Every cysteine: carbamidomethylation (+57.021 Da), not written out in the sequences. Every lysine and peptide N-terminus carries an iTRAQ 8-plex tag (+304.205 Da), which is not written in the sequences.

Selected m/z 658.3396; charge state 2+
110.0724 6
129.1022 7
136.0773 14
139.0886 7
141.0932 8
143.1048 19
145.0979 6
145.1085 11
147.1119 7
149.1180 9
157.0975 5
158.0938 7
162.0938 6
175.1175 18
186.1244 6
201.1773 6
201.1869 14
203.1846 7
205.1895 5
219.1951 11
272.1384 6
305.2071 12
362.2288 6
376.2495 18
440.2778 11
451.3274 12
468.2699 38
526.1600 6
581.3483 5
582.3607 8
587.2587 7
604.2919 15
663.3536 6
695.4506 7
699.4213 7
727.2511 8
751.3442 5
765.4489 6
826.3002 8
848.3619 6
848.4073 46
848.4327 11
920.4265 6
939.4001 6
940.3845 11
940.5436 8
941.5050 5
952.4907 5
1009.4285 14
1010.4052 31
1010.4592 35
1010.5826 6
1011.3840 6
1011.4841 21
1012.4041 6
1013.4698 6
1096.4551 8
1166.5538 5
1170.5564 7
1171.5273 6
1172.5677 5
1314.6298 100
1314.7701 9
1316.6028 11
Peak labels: 848.41 y7+, 468.27 b1+, 175.12 y1+, 604.29 y5+, 136.08 imm. Y, 440.28 a1+, 158.09 y1-NH3+, 587.26 y5-NH3+, 272.14 y2-NH3+, 751.34 y6+
Match: YPFPMSNR
Reliability: secure
Molecular formula: C53[13C]7H90N15[15N]O15S | Theoretical neutral mass: 1314.6697 Da | Intensity explained: 22% | Cleavages seen: 4 of 7 | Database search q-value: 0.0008 | Species: Felis catus | Neutral mass: 1314.665 Da | Order taken from the database: P4-N7

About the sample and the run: Sample from Felis catus. Conditions of this sample: time: 7 days post-infection. The digestion used trypsin. The measurements were made on TripleTOF 5600.